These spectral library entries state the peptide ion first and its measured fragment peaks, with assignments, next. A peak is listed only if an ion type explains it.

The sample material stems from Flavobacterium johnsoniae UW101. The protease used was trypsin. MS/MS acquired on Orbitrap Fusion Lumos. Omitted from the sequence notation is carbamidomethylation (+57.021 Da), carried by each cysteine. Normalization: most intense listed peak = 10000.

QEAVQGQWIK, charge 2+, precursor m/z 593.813
129.102(3430) (y1-H2O)
130.086(2346) (y1-NH3)
147.112(7259) (y1)
159.091(3509) (imm W)
230.113(2180) (a2)
240.098(3481) (b2-H2O)
241.081(2633) (b2-NH3)
260.197(2106) (y2)
312.119(6566) (b3-NH3)
314.148(2166) (int QGQ)
329.145(2336) (b3)
446.276(2427) (y3)
584.809(7947) (precursor-H2O 2+)
631.356(8718) (y5)
742.387(10000) (y6-NH3)
759.414(9407) (y6)
858.484(4422) (y7)
929.518(6725) (y8)
Probability correct: 0.99

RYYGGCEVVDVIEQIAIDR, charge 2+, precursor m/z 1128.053
157.108(802) (y1-H2O)
175.118(7923) (y1)
649.793(1207) (b11 2+)
650.294(1464) (b11 2+ isotope)
715.409(1790) (y6)
886.348(1860) (b7)
1056.600(7654) (y9)
1119.049(1118) (precursor-H2O 2+)
1119.544(10000) (precursor-NH3 2+)
1171.622(1797) (y10)
1182.486(3028) (b10-NH3)
1199.510(7208) (b10)
1270.698(1103) (y11)
1369.770(1431) (y12)
1540.716(1995) (b13)
1668.758(1110) (b14)
1935.936(1355) (y17)
Probability correct: 0.99

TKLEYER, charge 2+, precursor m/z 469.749
136.075(1899) (imm Y)
175.119(1060) (y1)
212.139(687) (b2-H2O)
230.149(982) (b2)
304.161(406) (y2)
343.232(523) (b3)
419.227(1445) (y6 2+)
467.223(1489) (y3)
596.267(2864) (y4)
709.350(10000) (y5)
Probability correct: 0.99

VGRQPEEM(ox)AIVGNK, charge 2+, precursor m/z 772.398
147.113(1678) (y1)
244.129(931) (y2-NH3)
261.156(1183) (y2)
301.150(415) (y3-NH3)
313.200(784) (b3)
318.177(3689) (y3)
417.246(3110) (y4)
441.257(529) (b4)
472.220(1028) (b8 2+)
507.737(3325) (b9 2+)
564.281(527) (b10 2+)
667.353(942) (b6)
740.400(8647) (precursor-CH4SO 2+)
740.901(10000) (precursor-CH4SO 2+ isotope)
796.396(1285) (b7)
943.438(577) (b8)
950.466(1721) (b9-CH4SO)
1014.468(1827) (b9)
1063.553(2959) (b10-CH4SO)
1099.556(1261) (a10)
1127.549(2231) (b10)
1162.620(2402) (b11-CH4SO)
1198.626(1252) (a11)
1219.643(809) (b12-CH4SO)
1226.619(1910) (b11)
1283.634(705) (b12)
1284.646(806) (b12 isotope)
1333.682(947) (b13-CH4SO)
1334.674(1088) (b13-CH4SO isotope)
Probability correct: 0.99

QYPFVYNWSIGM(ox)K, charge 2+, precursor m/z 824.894
136.075(4165) (imm Y)
147.113(1349) (y1)
258.145(2035) (int SIG)
264.134(10000) (a2)
274.118(3408) (b2-H2O)
287.171(1089) (y3-CH4SO)
292.129(1199) (b2)
344.197(2607) (int PFV)
351.170(2590) (y3)
372.156(2512) (b3-NH3)
400.255(954) (y4-CH4SO)
464.255(1304) (y4)
487.287(2500) (y5-CH4SO)
551.286(1942) (y5)
673.366(1902) (y6-CH4SO)
737.365(1907) (y6)
787.411(1781) (y7-CH4SO)
851.409(1691) (y7)
950.473(6045) (y8-CH4SO)
1014.472(3765) (y8)
1049.539(2474) (y9-CH4SO)
1113.538(1882) (y9)
1196.617(1066) (y10-CH4SO)
1260.616(1078) (y10)
1261.615(1178) (y10 isotope)
1293.661(4165) (y11-CH4SO)
1357.657(1986) (y11)
Probability correct: 0.99

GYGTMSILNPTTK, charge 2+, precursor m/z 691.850
129.102(782) (y1-H2O)
131.081(620) (int GT-CO)
136.075(3562) (imm Y)
147.112(746) (y1)
159.076(742) (int GT)
193.096(8662) (a2)
205.100(809) (int TM-CO)
219.079(524) (int MS)
221.091(2644) (b2)
230.149(341) (y2-H2O)
233.093(404) (int TM)
248.160(1433) (y2)
278.112(1654) (b3)
349.207(511) (y3)
351.165(388) (a4)
361.149(1527) (b4-H2O)
379.160(1534) (b4)
428.249(1631) (y4-H2O)
446.260(9043) (y4)
492.191(681) (b5-H2O)
543.272(541) (y5-NH3)
560.302(4280) (y5)
579.220(661) (b6-H2O)
655.374(329) (y6-H2O)
673.386(5684) (y6)
682.847(566) (precursor-H2O 2+)
786.470(3137) (y7)
805.385(478) (b8-H2O)
855.494(545) (y8-H2O)
873.501(10000) (y8)
1004.541(4507) (y9)
1105.587(1044) (y10)
1144.593(568) (y11-H2O)
1162.608(2961) (y11)
Probability correct: 0.99